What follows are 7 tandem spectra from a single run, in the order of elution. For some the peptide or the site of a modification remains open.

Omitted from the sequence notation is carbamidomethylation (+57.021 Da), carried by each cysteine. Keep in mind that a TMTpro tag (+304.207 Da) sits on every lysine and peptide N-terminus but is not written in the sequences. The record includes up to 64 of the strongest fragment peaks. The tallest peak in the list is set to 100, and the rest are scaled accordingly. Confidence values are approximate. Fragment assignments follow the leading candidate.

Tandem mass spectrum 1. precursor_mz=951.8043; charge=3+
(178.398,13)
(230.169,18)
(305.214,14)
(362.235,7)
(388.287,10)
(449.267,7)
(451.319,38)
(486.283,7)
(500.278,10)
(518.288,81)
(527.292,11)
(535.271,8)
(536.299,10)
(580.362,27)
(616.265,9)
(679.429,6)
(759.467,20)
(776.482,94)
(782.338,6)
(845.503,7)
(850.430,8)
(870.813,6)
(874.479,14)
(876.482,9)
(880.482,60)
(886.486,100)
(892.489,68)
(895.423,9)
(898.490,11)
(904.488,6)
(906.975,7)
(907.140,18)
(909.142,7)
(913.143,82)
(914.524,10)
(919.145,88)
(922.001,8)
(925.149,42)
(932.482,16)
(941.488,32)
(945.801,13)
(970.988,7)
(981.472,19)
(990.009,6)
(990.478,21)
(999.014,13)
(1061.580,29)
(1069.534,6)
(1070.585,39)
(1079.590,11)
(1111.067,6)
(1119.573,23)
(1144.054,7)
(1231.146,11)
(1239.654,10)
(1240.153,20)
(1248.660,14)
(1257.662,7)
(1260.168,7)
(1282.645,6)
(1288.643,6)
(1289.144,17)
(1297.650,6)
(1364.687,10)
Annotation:
- 451.32: y1
- 580.36: y2
- 679.43: y3
- 776.48: y4
- 970.99: y15 2+
- 1119.57: y18 2+
- 362.24: b1
- 449.27: b2
- 616.27: b3
- 1069.53: b7
- 535.27: b7 2+
- 845.50: y5-H3PO4
- 922.00: y15-H3PO4 2+
- 1070.59: y18-H3PO4 2+
- 1111.07: y18-NH3 2+
- 518.29: b3-H3PO4
- 782.34: b5-H2O
- 895.42: b6-H2O
- 486.28: b7-H3PO4 2+
- 906.98: b16-H3PO4 2+
- 990.48: b17-H3PO4 2+
- 919.15: precursor-H3PO4 3+
- 945.80: precursor-H2O 3+
- 305.21: intact tag
Putative peptide: GSS(ph)PSIRPIQGSQGSSS(ph)PVEK (confidence 85%); or GSS(ph)PSIRPIQGSQGSS(ph)SPVEK (confidence 5%)
Cleavages seen: 9 of 20
Observed mass: 2852.391 Da
Order not shown by the fragments: P4-I6, P8-S17

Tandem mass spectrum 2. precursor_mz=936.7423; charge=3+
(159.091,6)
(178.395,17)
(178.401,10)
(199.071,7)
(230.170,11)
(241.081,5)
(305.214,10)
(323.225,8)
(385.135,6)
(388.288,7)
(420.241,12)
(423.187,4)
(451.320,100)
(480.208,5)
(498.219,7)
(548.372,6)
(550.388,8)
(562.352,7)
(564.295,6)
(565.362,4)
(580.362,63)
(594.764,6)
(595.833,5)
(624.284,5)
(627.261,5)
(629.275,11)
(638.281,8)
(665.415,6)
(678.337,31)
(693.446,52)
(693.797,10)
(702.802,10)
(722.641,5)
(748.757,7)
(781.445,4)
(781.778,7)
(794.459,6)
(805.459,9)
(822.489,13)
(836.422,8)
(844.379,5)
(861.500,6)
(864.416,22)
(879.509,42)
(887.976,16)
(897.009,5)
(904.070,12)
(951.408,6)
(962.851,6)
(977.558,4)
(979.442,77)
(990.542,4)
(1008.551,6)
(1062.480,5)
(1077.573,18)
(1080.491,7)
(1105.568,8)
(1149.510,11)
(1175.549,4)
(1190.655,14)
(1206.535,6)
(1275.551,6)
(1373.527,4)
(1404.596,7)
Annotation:
- 451.32: y1
- 580.36: y2
- 693.45: y3
- 822.49: y4
- 879.51: y5
- 1008.55: y6
- 1175.55: y7
- 420.24: b1
- 564.30: b3
- 678.34: b4
- 864.42: b5
- 979.44: b6
- 1080.49: b7
- 562.35: y2-H2O
- 805.46: y4-NH3
- 861.50: y5-H2O
- 990.54: y6-H2O
- 1077.57: y7-H3PO4
- 1190.66: y8-H3PO4
- 595.83: y8-H3PO4 2+
- 1062.48: b7-H2O
- 1149.51: b8-H3PO4
- 1206.54: b9-H3PO4
- 1373.53: b10-H2O
- 836.42: a5
- 159.09: immonium W
- 305.21: intact tag
Putative peptide: DSGNWDTS(ph)GSELS(ph)EGELEK (confidence 75%); or DSGNWDTSGS(ph)ELS(ph)EGELEK (confidence 25%)
Observed mass: 2807.205 Da

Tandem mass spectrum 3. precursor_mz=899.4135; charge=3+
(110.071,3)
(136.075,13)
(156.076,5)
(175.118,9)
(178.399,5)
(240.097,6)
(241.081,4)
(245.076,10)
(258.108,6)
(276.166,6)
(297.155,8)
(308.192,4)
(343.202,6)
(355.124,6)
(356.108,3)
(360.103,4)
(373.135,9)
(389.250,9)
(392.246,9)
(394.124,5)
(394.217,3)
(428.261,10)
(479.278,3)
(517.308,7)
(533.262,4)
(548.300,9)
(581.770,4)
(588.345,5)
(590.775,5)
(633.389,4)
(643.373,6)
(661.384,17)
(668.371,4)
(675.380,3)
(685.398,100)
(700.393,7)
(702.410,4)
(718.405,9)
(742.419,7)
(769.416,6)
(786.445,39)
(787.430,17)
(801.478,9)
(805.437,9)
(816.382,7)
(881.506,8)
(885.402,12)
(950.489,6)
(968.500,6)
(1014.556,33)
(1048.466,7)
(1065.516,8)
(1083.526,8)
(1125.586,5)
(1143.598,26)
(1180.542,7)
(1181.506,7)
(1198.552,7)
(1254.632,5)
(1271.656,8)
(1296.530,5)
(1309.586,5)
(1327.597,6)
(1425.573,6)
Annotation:
- 175.12: y1
- 276.17: y2
- 389.25: y3
- 517.31: y4
- 588.35: y5
- 685.40: y6
- 343.20: y6 2+
- 786.45: y7
- 1014.56: y9
- 1143.60: y10
- 1271.66: y11
- 392.25: b1
- 479.28: b2
- 816.38: b5
- 1181.51: b8
- 1296.53: b9
- 1425.57: b10
- 668.37: y6-NH3
- 769.42: y7-NH3
- 1125.59: y10-H2O
- 1254.63: y11-NH3
- 548.30: b3-H3PO4
- 661.38: b4-H3PO4
- 718.41: b5-H3PO4
- 805.44: b6-H3PO4
- 885.40: b6-H2O
- 968.50: b7-H3PO4
- 1048.47: b7-H2O
- 1083.53: b8-H3PO4
- 1198.55: b9-H3PO4
- 1327.60: b10-H3PO4
- 240.10: internal EQ-H2O
- 245.08: internal DE
- 258.11: internal EQ
- 297.16: internal PAQ
- 355.12: internal DEQ-H2O
- 360.10: internal DDE
- 373.14: internal DEQ
- 394.12: internal YDD
- 136.08: immonium Y
Putative peptide: SSS(ph)LGSYDDEQEDLTPAQLTR (confidence 95%)
Cleavages seen: 15 of 20
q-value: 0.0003
Observed mass: 2695.219 Da
Order not shown by the fragments: S3-G5, S6-D8, D13-L14

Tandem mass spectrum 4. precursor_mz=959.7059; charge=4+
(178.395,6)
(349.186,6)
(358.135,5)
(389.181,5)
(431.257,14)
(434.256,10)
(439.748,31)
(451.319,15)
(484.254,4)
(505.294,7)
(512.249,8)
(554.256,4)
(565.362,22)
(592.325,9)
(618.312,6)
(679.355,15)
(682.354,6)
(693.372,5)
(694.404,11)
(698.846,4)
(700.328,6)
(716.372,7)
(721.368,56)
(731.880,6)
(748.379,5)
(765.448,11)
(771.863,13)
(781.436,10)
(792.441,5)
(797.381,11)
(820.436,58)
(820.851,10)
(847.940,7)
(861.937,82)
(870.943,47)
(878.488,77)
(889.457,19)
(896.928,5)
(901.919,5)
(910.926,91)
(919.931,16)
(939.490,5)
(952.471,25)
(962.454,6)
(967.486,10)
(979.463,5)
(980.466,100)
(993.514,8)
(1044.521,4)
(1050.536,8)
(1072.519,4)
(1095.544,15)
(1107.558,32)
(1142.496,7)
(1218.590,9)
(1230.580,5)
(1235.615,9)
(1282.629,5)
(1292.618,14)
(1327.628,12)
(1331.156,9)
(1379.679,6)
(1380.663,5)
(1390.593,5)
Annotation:
- 451.32: y1
- 565.36: y2
- 694.40: y3
- 781.44: y4
- 878.49: y5
- 439.75: y5 2+
- 993.51: y6
- 1050.54: y7
- 1107.56: y8
- 1235.62: y9
- 618.31: y9 2+
- 716.37: y11 2+
- 434.26: b1
- 505.29: b2
- 592.33: b3
- 721.37: b4
- 820.44: b5
- 980.47: b6
- 1218.59: y9-NH3
- 1095.54: y18-H3PO4 2+
- 1282.63: y22-H3PO4 2+
- 1331.16: y23-H3PO4 2+
- 1379.68: y24-H3PO4 2+
- 962.45: b6-H2O
- 693.37: a4
- 792.44: a5
- 952.47: a6
- 349.19: internal PPPG
- 358.14: internal QGGD
- 512.25: internal PPPGY
- 554.26: internal PVQGGD
Putative peptide: EASEVCPPPGYGLDGLQYS(ph)PVQGGDPSENK (confidence 95%)
Cleavages seen: 16 of 29
Observed mass: 3834.794 Da
Order not shown by the fragments: P7-S19, P20-V21

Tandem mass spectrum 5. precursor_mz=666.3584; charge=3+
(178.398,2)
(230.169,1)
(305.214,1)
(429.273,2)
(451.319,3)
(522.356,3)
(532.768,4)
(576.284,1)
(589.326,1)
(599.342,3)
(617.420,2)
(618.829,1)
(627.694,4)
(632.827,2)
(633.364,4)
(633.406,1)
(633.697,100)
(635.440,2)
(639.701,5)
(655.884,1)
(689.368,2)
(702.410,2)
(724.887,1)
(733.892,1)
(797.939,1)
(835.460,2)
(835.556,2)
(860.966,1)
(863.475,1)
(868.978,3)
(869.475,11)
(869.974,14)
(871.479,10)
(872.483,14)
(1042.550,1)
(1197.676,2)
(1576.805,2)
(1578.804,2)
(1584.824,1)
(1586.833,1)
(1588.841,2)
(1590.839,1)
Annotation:
- 451.32: y1
- 871.48: y4
- 576.28: y6 2+
- 632.83: y7 2+
- 724.89: b10-H3PO4 2+
- 633.70: precursor-H3PO4 3+
- 305.21: intact tag
Putative peptide: LDVTILS(ph)PS(ph)RK (confidence 70%)
Observed mass: 1996.053 Da

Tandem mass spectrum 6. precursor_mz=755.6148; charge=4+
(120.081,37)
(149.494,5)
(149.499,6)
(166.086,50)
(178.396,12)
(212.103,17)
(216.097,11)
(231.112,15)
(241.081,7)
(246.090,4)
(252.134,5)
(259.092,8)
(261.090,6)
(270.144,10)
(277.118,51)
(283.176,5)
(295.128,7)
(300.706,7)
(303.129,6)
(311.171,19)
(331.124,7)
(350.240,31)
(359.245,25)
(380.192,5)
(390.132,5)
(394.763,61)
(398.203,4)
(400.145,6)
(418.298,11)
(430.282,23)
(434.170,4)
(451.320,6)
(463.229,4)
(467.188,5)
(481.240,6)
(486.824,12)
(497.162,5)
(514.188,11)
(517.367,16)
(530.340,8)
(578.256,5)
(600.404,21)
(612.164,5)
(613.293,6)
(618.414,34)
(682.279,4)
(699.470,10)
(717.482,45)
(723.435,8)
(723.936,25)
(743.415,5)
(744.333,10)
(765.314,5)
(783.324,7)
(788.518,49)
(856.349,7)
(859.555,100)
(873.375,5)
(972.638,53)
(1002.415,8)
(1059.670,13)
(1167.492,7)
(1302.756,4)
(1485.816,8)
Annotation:
- 166.09: y1
- 295.13: y2
- 1167.49: y10
- 418.30: b1
- 517.37: b2
- 618.41: b3
- 717.48: b4
- 788.52: b5
- 859.56: b6
- 972.64: b7
- 1059.67: b8
- 1302.76: b10
- 277.12: y2-H2O
- 600.40: b3-H2O
- 699.47: b4-H2O
- 1485.82: b12-H3PO4
- 212.10: internal NP
- 216.10: internal SQ
- 241.08: internal EE-H2O
- 246.09: internal NM
- 252.13: internal PAT-H2O
- 259.09: internal EE
- 261.09: internal ME
- 270.14: internal PAT
- 303.13: internal STN
- 311.17: internal PNV
- 331.12: internal SQD
- 390.13: internal MEE
- 398.20: internal PNVS
- 434.17: internal STNM
- 481.24: internal PATPN
- 613.29: internal PNVSTN
- 120.08: immonium F
Putative peptide: IVTVAAISQDS(ph)NPATPNVSTNMEEF (confidence 75%); or IVTVAAISQDSNPAT(ph)PNVSTNMEEF (confidence 15%)
Observed mass: 3018.430 Da

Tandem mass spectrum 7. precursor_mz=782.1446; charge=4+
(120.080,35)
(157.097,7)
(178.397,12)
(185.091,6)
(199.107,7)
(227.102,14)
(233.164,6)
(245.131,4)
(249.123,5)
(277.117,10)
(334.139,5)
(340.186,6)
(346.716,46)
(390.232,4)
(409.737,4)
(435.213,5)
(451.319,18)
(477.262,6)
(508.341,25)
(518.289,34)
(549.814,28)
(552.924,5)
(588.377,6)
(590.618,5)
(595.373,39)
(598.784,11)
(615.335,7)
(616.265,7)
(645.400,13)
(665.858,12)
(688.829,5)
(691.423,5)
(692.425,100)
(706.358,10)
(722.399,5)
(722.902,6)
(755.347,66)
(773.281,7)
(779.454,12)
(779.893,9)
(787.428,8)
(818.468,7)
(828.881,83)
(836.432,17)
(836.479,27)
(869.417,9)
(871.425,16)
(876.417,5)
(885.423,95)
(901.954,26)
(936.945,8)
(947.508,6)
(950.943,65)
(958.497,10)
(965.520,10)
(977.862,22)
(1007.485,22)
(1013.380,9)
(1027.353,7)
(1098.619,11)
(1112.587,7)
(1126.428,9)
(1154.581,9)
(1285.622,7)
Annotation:
- 451.32: y1
- 508.34: y2
- 595.37: y3
- 692.43: y4
- 346.72: y4 2+
- 779.45: y5
- 390.23: y5 2+
- 836.48: y6
- 965.52: y7
- 1112.59: y8
- 616.27: b3
- 869.42: b5
- 435.21: b5 2+
- 598.78: b8 2+
- 755.35: b11 2+
- 828.88: b12 2+
- 885.42: b13 2+
- 950.94: b14 2+
- 1007.49: b15 2+
- 818.47: y6-H2O
- 409.74: y6-H2O 2+
- 947.51: y7-H2O
- 518.29: b3-H3PO4
- 615.34: b4-H3PO4
- 688.83: b10-H2O 2+
- 706.36: b11-H3PO4 2+
- 779.89: b12-H3PO4 2+
- 836.43: b13-H3PO4 2+
- 876.42: b13-H2O 2+
- 901.95: b14-H3PO4 2+
- 958.50: b15-H3PO4 2+
- 157.10: internal SP-CO
- 185.09: internal SP
- 199.11: internal PT
- 227.10: internal EP
- 245.13: internal LM
- 249.12: internal FE-CO
- 277.12: internal FE
- 334.14: internal FEG
- 120.08: immonium F
Putative peptide: SGS(ph)PRPTEPTDFLMLFEGSPSGK (confidence 80%); or S(ph)GSPRPTEPTDFLMLFEGSPSGK (confidence 20%)
Observed mass: 3124.549 Da

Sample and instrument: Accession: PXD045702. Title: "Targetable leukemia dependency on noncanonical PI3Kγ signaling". Origin (species): Homo sapiens. Urea lysis, reduction/alkylation, LysC/trypsin digestion, TMTpro-18plex labelling, Fe-NTA phosphopeptide enrichment (mini-phos), StageTip desalting; nanoLC on Accucore C18 column, Orbitrap Fusion Lumos with FAIMSpro, high-resolution MS2. The sample: extract: phosphopeptide enrichment (Fe-NTA). Proteins were subjected to digestion with trypsin. Spectra from Orbitrap Fusion Lumos, fragmentation method HCD.